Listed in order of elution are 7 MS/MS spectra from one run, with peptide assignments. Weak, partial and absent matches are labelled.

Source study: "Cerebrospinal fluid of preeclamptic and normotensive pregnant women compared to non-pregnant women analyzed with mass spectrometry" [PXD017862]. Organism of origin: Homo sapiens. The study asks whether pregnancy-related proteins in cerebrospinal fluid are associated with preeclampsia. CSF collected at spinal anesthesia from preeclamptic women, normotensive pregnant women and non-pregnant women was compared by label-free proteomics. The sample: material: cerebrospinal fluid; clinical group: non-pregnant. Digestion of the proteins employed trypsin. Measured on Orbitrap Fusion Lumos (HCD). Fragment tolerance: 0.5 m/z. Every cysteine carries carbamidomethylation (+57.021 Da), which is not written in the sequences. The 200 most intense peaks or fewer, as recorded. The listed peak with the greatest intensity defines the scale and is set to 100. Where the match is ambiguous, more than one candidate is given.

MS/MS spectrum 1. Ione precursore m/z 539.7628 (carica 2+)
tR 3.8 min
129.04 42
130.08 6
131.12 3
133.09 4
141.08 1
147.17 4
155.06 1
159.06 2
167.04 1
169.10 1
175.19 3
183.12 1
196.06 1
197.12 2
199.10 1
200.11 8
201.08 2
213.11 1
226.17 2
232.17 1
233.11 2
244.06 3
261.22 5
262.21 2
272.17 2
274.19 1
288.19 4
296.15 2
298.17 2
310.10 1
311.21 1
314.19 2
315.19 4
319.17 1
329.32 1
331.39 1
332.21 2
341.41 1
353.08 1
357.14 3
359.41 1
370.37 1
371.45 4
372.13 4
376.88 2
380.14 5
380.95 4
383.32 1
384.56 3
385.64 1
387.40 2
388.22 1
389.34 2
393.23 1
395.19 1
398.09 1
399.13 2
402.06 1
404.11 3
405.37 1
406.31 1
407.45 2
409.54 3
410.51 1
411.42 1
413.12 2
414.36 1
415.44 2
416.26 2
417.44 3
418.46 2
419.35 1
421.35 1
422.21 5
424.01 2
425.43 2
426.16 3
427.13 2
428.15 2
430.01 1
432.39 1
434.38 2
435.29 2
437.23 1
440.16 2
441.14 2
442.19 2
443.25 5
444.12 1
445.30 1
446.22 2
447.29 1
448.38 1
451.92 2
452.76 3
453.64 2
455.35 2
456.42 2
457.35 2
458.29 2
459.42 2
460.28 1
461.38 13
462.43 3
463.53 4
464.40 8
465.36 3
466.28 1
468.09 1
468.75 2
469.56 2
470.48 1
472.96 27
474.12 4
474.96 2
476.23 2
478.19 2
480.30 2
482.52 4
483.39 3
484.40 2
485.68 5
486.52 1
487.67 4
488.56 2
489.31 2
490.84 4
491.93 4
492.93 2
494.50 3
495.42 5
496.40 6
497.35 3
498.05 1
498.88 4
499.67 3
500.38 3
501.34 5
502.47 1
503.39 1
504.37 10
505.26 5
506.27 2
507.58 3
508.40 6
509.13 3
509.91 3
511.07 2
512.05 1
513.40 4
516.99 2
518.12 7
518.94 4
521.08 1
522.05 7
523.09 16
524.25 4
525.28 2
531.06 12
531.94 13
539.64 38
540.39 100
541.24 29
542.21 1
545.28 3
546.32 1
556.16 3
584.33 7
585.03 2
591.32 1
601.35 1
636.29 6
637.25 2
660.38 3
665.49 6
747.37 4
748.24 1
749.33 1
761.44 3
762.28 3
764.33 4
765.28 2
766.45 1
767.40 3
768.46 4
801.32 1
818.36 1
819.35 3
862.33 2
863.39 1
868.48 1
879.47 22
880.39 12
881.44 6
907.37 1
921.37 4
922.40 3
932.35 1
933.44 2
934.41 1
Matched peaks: y1-H2O at 129.04, y1 at 147.17, b2-NH3 at 183.12, b2 at 200.11, y2-H2O at 244.06, b3-NH3 at 298.17, b3 at 315.19, y3 at 422.21, b4 at 443.25, b4 isotope at 444.12, y8++ at 504.37, y4 at 523.09, y4 isotope at 524.25, parent-H2O++ at 531.06, y5 at 636.29, y5 isotope at 637.25, y6 at 764.33, y6 isotope at 765.28, y7 at 879.47, y7 isotope at 880.39, b8 at 932.35
Rank 1: AKDQLTCN(+0.98)K
Conf.: 98%

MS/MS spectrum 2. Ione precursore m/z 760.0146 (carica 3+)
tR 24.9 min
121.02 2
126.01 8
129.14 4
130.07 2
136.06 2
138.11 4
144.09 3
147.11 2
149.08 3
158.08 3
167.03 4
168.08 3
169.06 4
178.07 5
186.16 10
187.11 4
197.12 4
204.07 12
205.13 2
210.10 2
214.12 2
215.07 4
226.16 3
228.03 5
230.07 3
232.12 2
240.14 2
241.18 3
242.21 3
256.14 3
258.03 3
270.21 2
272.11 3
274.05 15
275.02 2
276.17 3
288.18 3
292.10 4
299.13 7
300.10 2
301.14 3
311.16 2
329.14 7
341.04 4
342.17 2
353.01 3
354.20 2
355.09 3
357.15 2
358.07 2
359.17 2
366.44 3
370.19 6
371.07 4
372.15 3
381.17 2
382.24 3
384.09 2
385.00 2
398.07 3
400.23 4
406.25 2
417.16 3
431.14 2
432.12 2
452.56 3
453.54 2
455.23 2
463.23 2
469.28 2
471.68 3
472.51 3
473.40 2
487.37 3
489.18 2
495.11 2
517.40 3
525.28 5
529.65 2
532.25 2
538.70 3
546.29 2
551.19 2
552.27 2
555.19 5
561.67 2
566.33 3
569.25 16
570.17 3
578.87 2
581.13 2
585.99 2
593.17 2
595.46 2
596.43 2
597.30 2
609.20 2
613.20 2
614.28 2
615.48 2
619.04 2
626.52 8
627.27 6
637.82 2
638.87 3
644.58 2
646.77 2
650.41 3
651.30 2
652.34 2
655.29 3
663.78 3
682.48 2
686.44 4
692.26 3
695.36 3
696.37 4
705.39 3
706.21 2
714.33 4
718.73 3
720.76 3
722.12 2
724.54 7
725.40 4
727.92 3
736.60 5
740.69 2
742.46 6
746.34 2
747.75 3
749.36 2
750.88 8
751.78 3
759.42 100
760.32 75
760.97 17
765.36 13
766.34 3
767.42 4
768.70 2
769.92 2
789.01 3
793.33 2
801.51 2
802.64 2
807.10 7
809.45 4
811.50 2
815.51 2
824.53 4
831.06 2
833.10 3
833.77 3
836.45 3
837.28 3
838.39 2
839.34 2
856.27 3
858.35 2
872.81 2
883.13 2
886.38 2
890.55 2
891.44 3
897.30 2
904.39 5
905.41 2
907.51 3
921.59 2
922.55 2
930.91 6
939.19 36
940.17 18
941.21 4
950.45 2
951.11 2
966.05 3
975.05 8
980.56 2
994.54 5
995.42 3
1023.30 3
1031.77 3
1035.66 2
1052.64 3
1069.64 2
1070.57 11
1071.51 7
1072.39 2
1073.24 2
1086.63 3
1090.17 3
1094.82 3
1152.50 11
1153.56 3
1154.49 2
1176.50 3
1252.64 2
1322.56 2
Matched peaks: b2-H2O at 197.12, b2 at 215.07, y4++ at 274.05, y2 at 288.18, b3 at 329.14, b4-H2O at 382.24, b4 at 400.23, y8++ at 487.37, y4 at 546.29, y16+++ at 627.27, y12++ at 705.39, b14++ at 767.42, y9 at 1070.57, y19++ at 1090.17
Rank 1: VDNAPDQ(+0.98)QN(+0.98)SHPDLAQEEIR
Conf.: 20%
Alternative assignments: VDNAPDQQN(+0.98)SHPDLAQEEIR picked at isotope +1 20%; VDNAPDQQ(+0.98)N(+0.98)SHPDLAQEEIR 20%; VDNAPDQ(+0.98)QNSHPDLAQ(+0.98)EEIR 15%

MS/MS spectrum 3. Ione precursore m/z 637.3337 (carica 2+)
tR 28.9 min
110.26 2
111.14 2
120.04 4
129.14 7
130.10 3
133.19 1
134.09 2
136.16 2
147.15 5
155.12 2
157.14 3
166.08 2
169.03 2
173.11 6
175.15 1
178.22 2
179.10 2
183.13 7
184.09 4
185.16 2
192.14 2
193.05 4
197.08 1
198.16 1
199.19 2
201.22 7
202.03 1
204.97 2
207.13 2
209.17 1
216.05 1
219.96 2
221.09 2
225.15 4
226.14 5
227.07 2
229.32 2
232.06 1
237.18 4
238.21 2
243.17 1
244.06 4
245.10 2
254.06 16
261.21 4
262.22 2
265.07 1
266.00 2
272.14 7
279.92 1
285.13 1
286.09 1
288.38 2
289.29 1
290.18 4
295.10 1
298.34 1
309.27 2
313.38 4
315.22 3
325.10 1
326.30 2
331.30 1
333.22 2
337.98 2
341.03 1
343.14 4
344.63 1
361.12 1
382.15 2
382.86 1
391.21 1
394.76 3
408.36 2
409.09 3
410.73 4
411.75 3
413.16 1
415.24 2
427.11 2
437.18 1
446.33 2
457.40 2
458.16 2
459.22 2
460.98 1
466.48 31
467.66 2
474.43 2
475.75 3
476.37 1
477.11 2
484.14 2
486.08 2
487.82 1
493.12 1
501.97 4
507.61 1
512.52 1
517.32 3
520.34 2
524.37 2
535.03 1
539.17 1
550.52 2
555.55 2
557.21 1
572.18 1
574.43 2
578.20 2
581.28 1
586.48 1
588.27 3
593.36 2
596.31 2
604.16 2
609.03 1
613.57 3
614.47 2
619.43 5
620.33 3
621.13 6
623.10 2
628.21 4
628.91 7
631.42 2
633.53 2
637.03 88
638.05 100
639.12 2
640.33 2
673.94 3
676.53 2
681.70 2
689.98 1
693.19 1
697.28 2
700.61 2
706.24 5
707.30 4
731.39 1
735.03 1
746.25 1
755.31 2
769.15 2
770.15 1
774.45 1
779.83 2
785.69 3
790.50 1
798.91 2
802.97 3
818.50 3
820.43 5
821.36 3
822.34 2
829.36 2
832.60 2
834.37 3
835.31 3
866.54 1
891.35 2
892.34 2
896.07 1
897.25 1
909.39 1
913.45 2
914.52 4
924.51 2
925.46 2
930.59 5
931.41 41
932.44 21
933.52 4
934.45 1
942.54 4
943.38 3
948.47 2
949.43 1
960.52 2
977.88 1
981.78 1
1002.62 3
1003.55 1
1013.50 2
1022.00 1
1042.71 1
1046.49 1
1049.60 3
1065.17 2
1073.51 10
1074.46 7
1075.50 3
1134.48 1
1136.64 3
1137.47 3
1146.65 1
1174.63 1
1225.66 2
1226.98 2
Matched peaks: a2 at 173.11, y1 at 175.15, b2-H2O at 183.13, b2 at 201.22, a3 at 244.06, b3-H2O at 254.06, b3 at 272.14, a4 at 315.22, b4 at 343.14, y8++ at 466.48, y9++ at 501.97, parent-H2O++ at 628.21, b8 at 755.31, y7 at 834.37, y8-H2O at 913.45, y8 at 931.41, y8 isotope at 932.44, y10 at 1073.51, y10 isotope at 1074.46
Rank 1: VTAAPQ(+0.98)SVCALR
Conf.: 75%

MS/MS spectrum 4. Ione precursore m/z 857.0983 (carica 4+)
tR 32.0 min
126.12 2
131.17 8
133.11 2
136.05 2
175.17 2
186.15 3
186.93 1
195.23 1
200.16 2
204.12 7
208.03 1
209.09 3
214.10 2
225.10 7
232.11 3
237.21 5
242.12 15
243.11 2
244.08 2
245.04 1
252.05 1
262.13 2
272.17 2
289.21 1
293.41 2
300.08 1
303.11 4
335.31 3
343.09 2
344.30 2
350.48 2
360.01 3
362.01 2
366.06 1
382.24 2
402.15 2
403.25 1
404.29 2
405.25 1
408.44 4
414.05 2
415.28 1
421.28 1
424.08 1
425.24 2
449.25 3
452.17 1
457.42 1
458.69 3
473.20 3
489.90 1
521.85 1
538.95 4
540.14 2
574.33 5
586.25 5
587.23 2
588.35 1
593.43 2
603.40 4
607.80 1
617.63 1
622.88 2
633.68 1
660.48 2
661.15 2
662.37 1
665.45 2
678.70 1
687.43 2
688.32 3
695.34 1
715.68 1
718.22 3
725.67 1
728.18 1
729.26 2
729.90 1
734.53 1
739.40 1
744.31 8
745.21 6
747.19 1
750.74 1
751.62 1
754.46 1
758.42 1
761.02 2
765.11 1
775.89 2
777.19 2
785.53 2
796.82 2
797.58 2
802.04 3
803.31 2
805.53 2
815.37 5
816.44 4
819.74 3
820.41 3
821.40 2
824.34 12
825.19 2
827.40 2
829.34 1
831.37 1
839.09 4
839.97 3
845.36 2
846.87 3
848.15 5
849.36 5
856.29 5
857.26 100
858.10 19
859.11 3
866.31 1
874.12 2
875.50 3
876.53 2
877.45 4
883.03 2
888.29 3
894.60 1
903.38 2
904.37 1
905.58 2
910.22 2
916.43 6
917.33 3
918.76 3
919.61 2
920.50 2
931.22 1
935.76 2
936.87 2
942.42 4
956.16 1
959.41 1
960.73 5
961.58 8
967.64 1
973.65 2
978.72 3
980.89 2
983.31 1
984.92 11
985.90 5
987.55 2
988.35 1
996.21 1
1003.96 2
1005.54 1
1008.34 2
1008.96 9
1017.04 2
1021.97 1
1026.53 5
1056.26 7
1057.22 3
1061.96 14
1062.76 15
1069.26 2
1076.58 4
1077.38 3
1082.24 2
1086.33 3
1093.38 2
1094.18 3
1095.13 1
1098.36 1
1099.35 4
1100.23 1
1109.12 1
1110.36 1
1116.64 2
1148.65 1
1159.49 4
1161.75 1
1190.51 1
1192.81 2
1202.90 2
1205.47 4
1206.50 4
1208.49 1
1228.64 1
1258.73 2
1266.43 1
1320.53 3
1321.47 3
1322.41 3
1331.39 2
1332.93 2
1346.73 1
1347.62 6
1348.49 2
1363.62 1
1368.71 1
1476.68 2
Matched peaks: immonium Y at 136.05, y1 at 175.17, b2 at 242.12, b3 at 402.15, y3 at 449.25, b4 at 473.20, y4 at 586.25, y4 isotope at 587.23, y6 at 744.31, y7 at 815.37, y7 isotope at 816.44, y14++ at 839.09, y8 at 916.43, y8 isotope at 917.33, y16-H2O++ at 959.41, y25+++ at 984.92, y27+++ at 1061.96, y10 at 1205.47, y10 isotope at 1206.50, y11 at 1320.53, y25++ at 1476.68
Rank 1: IQCAAGYEQSEHN(+0.98)VCQDIDECTAGTHNCR picked at isotope +1
Conf.: 70%
Alternative assignments: IQCAAGYEQ(+0.98)SEHNVCQDIDECTAGTHNCR picked at isotope +1 15%

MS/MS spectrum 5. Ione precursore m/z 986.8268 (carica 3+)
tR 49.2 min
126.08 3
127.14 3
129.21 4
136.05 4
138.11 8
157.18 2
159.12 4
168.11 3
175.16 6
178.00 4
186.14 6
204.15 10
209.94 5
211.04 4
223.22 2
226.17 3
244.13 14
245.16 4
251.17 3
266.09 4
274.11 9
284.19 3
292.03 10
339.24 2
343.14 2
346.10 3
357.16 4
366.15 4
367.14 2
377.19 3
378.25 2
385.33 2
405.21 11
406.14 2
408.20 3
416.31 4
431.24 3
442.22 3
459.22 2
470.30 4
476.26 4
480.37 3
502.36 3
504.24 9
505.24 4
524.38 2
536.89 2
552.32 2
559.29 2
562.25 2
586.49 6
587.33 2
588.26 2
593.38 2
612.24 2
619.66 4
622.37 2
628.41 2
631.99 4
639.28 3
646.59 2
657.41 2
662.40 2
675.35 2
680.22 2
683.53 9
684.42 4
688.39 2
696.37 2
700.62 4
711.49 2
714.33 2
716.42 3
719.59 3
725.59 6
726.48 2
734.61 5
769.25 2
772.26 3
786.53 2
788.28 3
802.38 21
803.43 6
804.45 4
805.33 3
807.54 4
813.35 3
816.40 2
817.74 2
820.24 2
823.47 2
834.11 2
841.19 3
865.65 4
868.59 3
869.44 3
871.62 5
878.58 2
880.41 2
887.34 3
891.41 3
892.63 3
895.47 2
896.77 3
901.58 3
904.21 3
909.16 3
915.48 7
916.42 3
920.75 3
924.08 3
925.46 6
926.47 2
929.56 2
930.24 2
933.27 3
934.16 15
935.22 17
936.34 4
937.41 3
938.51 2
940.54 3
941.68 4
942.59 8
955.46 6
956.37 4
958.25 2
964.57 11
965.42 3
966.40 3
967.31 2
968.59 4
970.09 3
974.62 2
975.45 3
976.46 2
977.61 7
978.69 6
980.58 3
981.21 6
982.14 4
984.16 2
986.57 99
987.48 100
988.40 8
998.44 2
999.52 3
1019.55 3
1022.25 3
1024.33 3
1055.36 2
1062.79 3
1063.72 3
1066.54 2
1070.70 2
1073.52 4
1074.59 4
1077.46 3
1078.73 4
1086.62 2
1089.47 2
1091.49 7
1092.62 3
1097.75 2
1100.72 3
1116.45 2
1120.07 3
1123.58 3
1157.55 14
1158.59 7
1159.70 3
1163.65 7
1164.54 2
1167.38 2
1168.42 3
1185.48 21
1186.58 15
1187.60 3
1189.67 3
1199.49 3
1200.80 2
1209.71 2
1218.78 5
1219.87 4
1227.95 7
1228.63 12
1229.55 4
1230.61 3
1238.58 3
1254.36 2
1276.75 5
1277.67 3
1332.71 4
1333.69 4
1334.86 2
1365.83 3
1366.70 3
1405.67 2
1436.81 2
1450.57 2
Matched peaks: immonium W at 159.12, y1 at 175.16, b3-H2O at 274.11, b3 at 292.03, b4 at 405.21, b4 isotope at 406.14, y3 at 416.31, b5 at 504.24, b5 isotope at 505.24, y13++ at 683.53, y7 at 802.38, y7 isotope at 803.43, b8-H2O at 816.40, b9 at 891.41, y8 at 915.48, y8 isotope at 916.42, b18++ at 929.56, y17++ at 934.16, y26+++ at 935.22, b19-H2O++ at 977.61, b11-H2O at 1073.52, b21++ at 1078.73, b11 at 1091.49, b11 isotope at 1092.62, y21++ at 1120.07, y11 at 1157.55, y11 isotope at 1158.59, y22++ at 1163.65, y23++ at 1227.95, y12 at 1228.63, y12 isotope at 1229.55, y25++ at 1333.69
Rank 1: GPHLVQSDGTVPFWAHAGNAIPSSDQIR picked at isotope +1
Conf.: 90%

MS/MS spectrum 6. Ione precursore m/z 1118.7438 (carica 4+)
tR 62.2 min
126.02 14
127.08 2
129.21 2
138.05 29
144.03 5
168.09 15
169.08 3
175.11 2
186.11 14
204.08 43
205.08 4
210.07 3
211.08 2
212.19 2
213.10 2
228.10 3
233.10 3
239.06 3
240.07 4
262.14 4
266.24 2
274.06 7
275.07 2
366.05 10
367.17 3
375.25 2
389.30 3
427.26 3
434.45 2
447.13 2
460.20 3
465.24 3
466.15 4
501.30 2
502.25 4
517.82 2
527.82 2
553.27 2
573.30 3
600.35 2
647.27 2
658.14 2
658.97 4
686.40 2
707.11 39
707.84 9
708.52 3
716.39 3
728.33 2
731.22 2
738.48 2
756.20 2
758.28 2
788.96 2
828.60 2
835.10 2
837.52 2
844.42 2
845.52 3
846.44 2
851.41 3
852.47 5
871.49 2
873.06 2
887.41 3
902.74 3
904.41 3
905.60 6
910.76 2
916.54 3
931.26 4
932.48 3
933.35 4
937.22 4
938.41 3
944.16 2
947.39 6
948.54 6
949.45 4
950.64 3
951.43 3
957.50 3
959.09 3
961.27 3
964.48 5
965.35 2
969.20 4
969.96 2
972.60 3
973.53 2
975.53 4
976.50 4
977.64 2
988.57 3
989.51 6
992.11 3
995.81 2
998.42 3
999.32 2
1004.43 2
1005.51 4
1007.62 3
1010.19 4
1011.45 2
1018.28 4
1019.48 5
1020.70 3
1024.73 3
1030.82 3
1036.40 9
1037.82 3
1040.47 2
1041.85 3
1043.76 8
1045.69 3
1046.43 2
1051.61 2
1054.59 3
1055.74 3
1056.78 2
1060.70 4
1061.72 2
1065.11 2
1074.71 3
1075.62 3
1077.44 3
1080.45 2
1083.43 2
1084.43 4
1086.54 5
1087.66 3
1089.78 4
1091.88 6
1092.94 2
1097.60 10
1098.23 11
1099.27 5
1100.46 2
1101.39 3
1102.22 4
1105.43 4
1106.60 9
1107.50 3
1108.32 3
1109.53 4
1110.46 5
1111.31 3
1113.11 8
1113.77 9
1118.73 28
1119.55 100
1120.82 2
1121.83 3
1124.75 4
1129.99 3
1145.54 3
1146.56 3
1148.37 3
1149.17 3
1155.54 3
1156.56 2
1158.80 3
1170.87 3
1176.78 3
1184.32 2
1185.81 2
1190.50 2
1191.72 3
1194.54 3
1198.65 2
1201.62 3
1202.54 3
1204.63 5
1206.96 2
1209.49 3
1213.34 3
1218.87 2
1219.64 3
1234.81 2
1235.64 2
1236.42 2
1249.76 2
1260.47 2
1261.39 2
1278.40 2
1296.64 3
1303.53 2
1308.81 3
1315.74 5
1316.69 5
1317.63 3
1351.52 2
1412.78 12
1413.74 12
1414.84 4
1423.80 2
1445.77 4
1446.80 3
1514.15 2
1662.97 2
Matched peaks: -
Rank 1: no peptide assigned

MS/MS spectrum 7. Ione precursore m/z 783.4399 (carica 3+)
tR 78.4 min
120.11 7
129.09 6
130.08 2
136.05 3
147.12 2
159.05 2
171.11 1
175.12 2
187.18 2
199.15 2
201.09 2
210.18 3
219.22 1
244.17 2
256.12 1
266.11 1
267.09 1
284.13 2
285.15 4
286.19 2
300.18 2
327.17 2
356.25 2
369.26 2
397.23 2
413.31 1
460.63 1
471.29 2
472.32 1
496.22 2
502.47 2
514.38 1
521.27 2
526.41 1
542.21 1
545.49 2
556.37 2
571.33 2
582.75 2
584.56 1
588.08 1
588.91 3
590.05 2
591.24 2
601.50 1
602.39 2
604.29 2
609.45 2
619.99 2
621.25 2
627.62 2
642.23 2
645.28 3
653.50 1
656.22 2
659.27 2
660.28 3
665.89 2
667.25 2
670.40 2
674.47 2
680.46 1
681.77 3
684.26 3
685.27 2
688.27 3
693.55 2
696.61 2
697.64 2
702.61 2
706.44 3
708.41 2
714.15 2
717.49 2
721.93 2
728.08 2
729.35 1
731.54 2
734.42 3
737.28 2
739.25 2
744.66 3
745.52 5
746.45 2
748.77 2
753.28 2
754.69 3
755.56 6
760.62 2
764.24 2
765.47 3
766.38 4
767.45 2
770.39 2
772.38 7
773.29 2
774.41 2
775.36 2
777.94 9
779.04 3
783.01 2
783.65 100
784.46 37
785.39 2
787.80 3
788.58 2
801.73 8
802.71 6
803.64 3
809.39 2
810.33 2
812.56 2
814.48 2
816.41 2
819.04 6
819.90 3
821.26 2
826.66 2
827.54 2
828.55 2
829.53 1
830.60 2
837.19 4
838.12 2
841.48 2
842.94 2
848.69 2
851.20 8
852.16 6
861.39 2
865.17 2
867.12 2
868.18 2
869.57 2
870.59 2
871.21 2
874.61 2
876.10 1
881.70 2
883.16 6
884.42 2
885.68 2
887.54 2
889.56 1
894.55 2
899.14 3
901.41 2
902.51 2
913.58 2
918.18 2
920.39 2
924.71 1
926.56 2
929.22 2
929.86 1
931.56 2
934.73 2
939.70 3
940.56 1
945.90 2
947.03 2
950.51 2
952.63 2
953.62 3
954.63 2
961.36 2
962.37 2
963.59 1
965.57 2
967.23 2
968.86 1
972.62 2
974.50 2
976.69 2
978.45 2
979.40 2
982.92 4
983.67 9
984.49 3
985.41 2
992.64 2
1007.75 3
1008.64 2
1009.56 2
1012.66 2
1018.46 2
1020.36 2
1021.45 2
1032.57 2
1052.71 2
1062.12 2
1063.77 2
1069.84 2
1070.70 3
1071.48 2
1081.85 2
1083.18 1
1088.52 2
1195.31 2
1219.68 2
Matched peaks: y1-H2O at 129.09, y1 at 147.12, b2 at 201.09, b11++ at 526.41, y21+++ at 745.52, b15++ at 754.69, y15++ at 819.04
Rank 1: LSAQDPVVAVAEDGREKPKLPK picked at isotope +1
Conf.: 30%